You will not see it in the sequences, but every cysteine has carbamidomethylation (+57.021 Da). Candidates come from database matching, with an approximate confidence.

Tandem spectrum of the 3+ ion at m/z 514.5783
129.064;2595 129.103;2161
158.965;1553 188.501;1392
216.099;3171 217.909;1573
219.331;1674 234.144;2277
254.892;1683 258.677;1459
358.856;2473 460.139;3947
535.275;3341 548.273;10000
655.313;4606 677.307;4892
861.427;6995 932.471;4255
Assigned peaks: 234.144 [y2] | 548.273 [y5] | 677.307 [y6] | 861.427 [y8] | 932.471 [y9] | 535.275 [y10(2+)] | 216.099 [b2] | 129.103 [y1-H2O] | 655.313 [y12-NH3(2+)]
Best match: TNQEHAALEAENSK
Confidence: almost certain
Modified residues: none
Theoretical neutral mass: 1540.7118 Da
Precursor error: +0.8 ppm
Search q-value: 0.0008
Protein match: Centromere protein F (CENPF, P49454)
Residues: 2350-2363
Taxon: Homo sapiens
Precursor neutral mass: 1540.713 Da
Order not shown by the fragments: T1-N2, Q3-E4, A7-L8, A10-N12, S13-K14

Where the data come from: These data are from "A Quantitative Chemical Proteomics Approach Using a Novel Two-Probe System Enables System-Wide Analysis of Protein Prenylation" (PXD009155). Species in the dataset: Homo sapiens and Mus musculus. The protease here was trypsin. Recorded on Q Exactive.